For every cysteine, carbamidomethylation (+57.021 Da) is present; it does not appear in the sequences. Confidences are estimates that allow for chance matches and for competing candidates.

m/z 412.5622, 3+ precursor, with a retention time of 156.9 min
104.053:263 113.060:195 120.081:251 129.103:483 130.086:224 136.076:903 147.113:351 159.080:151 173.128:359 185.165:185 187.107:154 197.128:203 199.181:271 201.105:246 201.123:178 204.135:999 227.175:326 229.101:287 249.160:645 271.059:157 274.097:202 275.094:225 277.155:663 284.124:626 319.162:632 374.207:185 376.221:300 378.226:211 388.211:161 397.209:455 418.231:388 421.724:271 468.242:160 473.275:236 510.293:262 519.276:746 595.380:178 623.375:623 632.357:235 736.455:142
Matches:
1) YIVPMLTVDGK, 99%
Bond coverage: 9 of 10
From protein: Aldo-keto reductase family 1 member A1 (AKR1A1, P14550)
Position in protein: 298-308
Protein's organism: Homo sapiens
Measured neutral mass: 1234.665 Da
Annotated peaks: 104.053 immonium M; 129.103 y1-H2O; 130.086 y1-NH3; 136.076 immonium Y; 147.113 y1; 173.128 TV-CO internal; 187.107 y2-NH3; 197.128 VP internal; 201.105 y4-NH3++; 201.123 TV internal; 204.135 y2; 229.101 PM internal; 249.160 a2; 277.155 b2; 319.162 y3; 376.221 b3; 418.231 y4; 421.724 y8-H2O++; 473.275 b4; 519.276 y5; 632.357 y6

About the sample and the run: The biological source of the sample is Homo sapiens. The sample: material: colorectal tissue, microdissected cells (FFPE); clinical group: normal mucosa. Digestion protease: trypsin. The technique used to fragment the peptides was HCD.